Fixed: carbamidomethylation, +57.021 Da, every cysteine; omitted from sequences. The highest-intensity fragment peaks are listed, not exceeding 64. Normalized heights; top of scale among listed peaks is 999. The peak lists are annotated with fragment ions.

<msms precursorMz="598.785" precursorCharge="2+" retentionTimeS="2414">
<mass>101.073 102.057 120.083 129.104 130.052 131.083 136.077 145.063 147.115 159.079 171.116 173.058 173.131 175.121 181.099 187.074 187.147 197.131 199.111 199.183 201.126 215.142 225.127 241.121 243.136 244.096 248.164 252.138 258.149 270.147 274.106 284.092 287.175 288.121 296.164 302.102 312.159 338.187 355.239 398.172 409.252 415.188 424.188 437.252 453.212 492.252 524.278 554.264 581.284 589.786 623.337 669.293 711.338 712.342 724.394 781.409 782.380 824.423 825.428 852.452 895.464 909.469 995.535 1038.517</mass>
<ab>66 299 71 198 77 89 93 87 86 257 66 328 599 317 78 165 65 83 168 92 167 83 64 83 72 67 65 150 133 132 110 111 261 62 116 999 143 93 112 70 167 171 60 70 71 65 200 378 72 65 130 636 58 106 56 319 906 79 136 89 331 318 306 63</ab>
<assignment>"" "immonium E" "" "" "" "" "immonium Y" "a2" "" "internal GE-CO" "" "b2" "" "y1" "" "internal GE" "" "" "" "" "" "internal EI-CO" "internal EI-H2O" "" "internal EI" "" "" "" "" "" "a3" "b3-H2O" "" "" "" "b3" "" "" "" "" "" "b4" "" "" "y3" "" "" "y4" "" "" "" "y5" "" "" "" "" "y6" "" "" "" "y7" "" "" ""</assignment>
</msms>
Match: N(deam)GEIIDTYDR
Confidence in the match: 98%
Matched intensity: 49%; Cleavages seen: 7 of 9; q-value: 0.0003; Source protein: DEAD-box ATP-dependent RNA helicase CshB (cshB, A0A2R8A1F1); Protein's organism: Carnobacterium divergens

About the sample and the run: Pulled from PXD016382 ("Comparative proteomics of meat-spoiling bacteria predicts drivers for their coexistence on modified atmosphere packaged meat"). Recorded for this sample: material: bacterial cells; medium: meat simulation medium; time: exponential growth phase. Enzyme: trypsin. Peptides were fragmented with HCD and the spectra were recorded on Q Exactive HF-X.